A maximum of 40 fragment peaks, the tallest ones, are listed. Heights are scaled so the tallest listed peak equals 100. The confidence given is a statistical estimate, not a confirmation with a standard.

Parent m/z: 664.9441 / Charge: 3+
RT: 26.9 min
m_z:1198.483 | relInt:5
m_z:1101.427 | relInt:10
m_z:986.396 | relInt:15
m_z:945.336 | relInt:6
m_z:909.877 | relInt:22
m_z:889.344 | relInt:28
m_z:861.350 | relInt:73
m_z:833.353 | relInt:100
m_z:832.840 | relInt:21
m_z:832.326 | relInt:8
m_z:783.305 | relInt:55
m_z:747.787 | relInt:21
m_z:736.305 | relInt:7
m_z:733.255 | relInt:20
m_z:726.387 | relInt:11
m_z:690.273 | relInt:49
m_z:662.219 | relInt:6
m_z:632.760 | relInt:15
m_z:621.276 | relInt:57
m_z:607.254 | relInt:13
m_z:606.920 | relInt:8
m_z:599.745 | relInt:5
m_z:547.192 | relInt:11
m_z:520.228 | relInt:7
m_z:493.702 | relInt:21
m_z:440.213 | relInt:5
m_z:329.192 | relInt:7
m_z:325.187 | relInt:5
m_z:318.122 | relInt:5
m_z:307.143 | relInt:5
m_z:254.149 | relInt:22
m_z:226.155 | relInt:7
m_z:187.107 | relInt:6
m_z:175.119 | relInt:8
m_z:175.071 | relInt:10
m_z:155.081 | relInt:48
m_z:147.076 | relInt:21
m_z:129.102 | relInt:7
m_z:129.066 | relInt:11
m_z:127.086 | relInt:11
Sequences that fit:
  SSPGVADDRC(cam)DPDTGQC(cam)R, 0.99
Modified residues: carbamidomethylation on C10 and carbamidomethylation on C17
Molecular formula: C75H121N27O33S2
Intensity explained: 77%
From protein: Laminin subunit alpha-5 (LAMA5, O15230)
Location: 544-561
Stretches of unproven order: R9-D11, G15-C17
Peak annotations: [(127.086, "internal PG-CO"), (147.076, "a2"), (155.081, "internal PG"), (175.071, "b2"), (175.119, "y1"), (254.149, "internal PGV"), (318.122, "y2-NH3"), (325.187, "internal PGVA"), (440.213, "internal PGVAD"), (520.228, "y4"), (547.192, "internal DDRC(cam)"), (606.920, "y16^3"), (607.254, "y16^3 iso1"), (621.276, "y5"), (632.760, "y10^2"), (690.273, "y11^2"), (736.305, "y6"), (747.787, "y12^2"), (783.305, "y13^2"), (832.840, "y14^2"), (833.353, "y7"), (861.350, "y15^2"), (909.877, "y16^2")]

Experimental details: The biological source of the sample is Homo sapiens. Sample details: clinical group: histologically normal; time: adult; material: gallbladder; extract: basic reversed-phase peptide fractionation; method: basic reversed-phase fractionation, LTQ Orbitrap Elite; fraction: 09. The experiment used HCD for fragmentation.